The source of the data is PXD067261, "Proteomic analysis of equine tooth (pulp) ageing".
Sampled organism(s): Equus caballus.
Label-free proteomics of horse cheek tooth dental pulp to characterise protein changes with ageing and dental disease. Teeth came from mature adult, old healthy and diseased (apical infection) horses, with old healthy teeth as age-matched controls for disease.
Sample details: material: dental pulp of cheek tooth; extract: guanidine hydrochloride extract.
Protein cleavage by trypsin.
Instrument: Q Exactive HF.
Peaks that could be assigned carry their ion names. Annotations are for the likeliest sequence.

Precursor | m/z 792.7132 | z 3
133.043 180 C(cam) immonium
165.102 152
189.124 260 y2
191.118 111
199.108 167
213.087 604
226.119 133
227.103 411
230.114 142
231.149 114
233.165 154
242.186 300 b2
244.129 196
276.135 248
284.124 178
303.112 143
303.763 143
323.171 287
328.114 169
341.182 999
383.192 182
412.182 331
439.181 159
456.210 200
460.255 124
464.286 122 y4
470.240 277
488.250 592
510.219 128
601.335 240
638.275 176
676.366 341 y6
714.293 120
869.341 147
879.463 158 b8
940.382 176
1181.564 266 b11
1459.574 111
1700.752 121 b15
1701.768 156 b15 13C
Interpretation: LKPEPDAQC[Carbamidomethyl]AAFQEDPDKFLG (90%)
Precursor mass error: +3.1 ppm | Observed mass: 2375.118 Da | Peptide ends: one end was not made by the enzyme